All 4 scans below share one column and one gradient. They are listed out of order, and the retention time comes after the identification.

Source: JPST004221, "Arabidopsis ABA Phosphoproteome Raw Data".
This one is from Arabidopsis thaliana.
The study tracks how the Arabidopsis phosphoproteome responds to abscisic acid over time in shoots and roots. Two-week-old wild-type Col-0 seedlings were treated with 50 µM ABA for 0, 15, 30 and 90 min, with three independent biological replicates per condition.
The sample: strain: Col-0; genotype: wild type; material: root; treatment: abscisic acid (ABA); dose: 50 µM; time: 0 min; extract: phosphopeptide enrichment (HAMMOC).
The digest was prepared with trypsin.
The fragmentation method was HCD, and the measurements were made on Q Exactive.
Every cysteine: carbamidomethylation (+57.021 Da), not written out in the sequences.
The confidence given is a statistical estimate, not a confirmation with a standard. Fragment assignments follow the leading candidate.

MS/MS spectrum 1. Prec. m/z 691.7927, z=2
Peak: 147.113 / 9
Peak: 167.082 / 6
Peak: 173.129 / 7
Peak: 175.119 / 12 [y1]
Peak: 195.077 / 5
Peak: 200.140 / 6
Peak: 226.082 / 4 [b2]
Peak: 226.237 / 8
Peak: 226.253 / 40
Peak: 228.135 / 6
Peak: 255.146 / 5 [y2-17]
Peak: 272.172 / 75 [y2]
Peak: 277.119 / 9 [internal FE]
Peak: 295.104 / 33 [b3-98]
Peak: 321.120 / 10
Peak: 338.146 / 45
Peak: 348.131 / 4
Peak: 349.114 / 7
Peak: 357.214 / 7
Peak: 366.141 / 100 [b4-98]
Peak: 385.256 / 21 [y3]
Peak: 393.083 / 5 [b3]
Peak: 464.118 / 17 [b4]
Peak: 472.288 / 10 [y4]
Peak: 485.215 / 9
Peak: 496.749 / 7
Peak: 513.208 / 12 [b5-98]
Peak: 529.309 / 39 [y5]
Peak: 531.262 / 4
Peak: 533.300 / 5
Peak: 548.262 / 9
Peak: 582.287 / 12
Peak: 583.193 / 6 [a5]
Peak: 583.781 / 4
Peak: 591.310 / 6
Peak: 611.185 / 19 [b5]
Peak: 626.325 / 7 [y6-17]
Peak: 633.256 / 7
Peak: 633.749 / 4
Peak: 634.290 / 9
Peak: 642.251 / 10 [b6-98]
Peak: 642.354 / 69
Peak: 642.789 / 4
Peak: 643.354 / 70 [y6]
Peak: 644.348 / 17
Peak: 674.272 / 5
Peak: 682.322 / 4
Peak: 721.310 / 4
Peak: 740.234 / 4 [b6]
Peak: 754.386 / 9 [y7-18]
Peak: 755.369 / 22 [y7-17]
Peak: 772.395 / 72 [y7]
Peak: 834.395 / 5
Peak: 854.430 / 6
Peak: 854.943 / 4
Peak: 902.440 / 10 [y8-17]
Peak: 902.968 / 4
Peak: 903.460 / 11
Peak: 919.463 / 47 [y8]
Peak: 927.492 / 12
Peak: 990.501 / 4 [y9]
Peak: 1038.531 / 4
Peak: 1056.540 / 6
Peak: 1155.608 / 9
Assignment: (-17.03)-QNS(+79.97)AFENGSLPR
Match confidence: very high, 99%
Retention time: 70.5 min

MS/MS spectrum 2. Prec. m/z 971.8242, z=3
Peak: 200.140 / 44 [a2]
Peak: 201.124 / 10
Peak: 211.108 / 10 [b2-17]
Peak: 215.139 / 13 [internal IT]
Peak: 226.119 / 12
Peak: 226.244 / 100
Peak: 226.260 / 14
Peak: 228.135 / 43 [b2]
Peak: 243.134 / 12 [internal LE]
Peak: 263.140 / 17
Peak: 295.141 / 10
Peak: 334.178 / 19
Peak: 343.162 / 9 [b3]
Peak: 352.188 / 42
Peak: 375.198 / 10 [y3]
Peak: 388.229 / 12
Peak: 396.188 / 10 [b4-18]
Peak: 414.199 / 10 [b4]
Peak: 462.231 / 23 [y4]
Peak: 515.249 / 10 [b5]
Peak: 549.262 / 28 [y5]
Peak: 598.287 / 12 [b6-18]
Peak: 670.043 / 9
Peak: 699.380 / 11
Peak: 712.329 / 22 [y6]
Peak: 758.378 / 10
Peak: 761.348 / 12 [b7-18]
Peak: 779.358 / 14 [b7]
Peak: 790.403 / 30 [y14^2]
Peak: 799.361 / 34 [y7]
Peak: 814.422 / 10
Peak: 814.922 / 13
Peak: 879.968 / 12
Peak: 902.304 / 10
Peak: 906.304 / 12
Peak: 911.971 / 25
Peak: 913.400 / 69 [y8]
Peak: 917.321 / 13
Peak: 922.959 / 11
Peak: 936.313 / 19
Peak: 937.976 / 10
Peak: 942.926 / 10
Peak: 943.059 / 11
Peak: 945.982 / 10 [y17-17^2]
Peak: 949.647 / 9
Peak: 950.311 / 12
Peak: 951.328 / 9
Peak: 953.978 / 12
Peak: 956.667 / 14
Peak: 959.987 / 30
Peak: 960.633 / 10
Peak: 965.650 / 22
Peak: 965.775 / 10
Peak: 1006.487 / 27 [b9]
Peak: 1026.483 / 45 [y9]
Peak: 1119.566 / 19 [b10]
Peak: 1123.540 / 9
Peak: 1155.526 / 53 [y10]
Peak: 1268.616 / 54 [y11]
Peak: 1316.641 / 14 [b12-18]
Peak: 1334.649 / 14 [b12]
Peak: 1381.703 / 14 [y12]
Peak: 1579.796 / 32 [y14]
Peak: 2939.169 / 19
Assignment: NLDATTYNLITNPTLLEINSYSSNNK
Match confidence: very high, 99%
Retention time: 109.5 min

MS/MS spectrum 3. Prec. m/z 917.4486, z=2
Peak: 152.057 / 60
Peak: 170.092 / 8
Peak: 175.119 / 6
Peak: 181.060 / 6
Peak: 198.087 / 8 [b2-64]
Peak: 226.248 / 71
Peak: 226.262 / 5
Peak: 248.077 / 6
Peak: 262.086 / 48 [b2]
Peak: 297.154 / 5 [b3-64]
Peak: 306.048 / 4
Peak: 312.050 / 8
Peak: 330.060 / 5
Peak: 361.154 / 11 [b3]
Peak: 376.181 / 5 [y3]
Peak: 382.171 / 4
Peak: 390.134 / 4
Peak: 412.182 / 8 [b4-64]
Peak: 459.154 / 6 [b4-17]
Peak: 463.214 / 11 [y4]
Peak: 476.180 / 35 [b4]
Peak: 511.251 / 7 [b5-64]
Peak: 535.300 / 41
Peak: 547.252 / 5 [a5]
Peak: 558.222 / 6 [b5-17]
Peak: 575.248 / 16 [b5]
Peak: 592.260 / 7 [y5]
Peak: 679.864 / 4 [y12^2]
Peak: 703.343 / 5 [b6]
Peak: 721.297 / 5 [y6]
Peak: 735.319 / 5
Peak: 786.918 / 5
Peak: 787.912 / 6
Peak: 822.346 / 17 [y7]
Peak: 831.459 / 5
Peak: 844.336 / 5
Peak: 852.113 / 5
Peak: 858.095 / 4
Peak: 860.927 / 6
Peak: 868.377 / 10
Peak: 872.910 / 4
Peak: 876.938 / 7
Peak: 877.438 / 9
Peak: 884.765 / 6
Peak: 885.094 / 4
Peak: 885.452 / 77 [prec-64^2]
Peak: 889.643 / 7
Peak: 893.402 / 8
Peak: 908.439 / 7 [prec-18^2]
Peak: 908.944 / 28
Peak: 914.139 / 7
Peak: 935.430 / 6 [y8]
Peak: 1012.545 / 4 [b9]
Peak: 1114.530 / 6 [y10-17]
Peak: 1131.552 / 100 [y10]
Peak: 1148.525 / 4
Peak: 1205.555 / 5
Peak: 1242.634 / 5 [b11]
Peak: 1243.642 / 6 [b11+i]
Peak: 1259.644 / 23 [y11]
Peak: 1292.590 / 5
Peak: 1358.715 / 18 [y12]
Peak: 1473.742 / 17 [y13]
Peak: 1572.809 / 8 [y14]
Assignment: NM(+15.99)VDVKPVITEESNDK
Match confidence: very high, 99%
Retention time: 45.4 min

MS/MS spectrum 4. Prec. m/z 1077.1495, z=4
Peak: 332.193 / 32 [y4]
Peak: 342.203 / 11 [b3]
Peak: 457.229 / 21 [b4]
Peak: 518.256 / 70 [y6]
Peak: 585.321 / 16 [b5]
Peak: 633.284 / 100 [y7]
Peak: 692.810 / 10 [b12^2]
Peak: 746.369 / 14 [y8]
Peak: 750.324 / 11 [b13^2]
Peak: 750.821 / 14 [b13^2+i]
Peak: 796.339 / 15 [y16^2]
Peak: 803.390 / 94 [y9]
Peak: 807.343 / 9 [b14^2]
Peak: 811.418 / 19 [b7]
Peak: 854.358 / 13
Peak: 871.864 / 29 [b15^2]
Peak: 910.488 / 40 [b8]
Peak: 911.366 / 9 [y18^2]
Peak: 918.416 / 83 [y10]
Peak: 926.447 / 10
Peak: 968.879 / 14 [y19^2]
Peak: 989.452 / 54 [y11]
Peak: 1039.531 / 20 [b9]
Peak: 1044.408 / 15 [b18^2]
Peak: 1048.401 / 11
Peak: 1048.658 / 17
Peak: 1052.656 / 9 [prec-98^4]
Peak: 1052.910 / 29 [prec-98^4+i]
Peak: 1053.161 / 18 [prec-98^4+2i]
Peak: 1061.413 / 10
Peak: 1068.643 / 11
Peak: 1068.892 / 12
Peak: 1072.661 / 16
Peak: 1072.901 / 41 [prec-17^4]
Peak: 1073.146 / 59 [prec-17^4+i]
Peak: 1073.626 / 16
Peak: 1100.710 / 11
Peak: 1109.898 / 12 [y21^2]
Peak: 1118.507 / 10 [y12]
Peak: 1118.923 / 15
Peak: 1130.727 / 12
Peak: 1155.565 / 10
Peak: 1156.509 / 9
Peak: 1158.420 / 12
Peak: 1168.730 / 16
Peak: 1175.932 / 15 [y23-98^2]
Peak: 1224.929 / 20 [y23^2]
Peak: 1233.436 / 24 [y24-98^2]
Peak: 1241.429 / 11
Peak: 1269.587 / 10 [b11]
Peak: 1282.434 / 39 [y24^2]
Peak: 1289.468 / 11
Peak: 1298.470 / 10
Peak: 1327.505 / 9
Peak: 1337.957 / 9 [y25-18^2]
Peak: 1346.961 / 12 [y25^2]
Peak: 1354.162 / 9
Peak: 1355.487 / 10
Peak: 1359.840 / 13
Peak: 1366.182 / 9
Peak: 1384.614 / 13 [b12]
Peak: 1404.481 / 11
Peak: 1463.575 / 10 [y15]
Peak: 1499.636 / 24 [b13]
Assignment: IDLDKPEVEDDDDNEDDDS(+79.97)DDDDKDDDEADGLDGEAGGK
Match confidence: very high, 99%
Retention time: 69.4 min